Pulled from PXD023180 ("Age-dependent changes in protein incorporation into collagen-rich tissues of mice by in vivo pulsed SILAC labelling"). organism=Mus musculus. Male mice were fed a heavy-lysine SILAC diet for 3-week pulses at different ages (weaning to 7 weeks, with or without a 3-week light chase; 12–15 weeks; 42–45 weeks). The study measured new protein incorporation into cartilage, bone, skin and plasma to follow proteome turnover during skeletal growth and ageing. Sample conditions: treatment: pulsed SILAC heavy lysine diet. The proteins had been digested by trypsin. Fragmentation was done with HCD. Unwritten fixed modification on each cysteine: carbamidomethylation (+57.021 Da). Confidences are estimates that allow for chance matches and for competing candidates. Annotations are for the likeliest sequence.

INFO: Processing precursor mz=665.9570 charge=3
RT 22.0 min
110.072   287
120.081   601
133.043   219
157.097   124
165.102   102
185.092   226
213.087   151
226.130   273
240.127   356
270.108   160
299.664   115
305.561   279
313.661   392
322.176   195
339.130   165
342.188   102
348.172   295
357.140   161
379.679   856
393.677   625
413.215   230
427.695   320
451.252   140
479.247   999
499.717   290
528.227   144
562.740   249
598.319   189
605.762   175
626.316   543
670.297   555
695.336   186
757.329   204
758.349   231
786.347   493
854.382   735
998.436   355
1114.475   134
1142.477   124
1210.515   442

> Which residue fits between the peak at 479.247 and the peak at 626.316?
Delta = 147.069; match: phenylalanine (F) (residue mass 147.068).

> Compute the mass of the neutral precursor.
Evaluating 3 × (m/z − 1.00728) gives 1994.849 Da.

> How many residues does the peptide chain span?
17 amino acid residues.

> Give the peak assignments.
| m/z | ion |
|---|---|
| 413.22 | y3 +HEK |
| 670.30 | y5 +PC |
| 757.33 | y6 +S |
| 854.38 | y7 +P |
| 427.70 | y7++ |
| 1210.52 | y11 |
| 605.76 | y11++ |
| 342.19 | b3 +RGQ |
| 479.25 | b4 +H |
| 240.13 | b4++ |
| 626.32 | b5 +F |
| 313.66 | b5++ |
| 786.35 | b6 +C |
| 393.68 | b6++ |
| 499.72 | b8++ +PD |
| 528.23 | b9++ +G |
| 1142.48 | b10 +S |
| 562.74 | b10-H2O++ |
| 451.25 | a4 |
| 598.32 | a5 |
| 758.35 | a6 |
| 998.44 | prec++ |
| 157.10 | SP-CO internal |
| 185.09 | SP internal |
| 213.09 | PD internal |
| 270.11 | PDG internal |
| 357.14 | PDGS internal |
| 110.07 | H immonium |
| 120.08 | F immonium |
| 133.04 | C(cam) immonium |

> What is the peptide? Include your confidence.
RGQHFCPDGSPSPCHEK
Match confidence: 99%

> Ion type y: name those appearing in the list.
y3, y5, y6, y7 and y11.